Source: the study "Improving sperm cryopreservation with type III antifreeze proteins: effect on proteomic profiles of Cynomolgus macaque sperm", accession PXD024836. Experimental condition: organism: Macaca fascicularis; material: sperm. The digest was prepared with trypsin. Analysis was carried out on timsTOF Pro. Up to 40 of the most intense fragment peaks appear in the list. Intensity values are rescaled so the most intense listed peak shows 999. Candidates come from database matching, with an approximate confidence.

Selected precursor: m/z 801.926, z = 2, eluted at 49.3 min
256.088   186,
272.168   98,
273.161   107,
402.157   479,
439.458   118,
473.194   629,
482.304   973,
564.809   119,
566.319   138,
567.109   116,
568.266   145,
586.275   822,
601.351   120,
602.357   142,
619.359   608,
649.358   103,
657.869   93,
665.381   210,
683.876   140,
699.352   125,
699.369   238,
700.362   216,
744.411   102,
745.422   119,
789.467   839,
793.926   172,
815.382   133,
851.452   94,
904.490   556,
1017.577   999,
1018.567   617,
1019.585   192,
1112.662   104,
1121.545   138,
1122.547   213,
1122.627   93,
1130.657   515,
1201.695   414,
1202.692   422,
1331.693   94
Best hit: DSAQALLDGLHPLPR 99%
Modified residues: none
Elemental formula: C70H115N21O22
Matched intensity: 74%
Bonds covered: 10 of 14
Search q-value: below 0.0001
Precursor neutral mass: 1601.837 Da
Assigned peaks:
b3-H2O: 256.088
y2: 272.168
b4: 402.157
b5: 473.194
y4: 482.304
b6-H2O: 568.266
b6: 586.275
y11++: 601.351
y5: 619.359
y12++: 665.381
b7: 699.369
y14++: 744.411
y7: 789.467
y8: 904.490
y9: 1017.577
y10-H2O: 1112.662
b11: 1121.545
y10: 1130.657
y11: 1201.695
y11 iso1: 1202.692
b13: 1331.693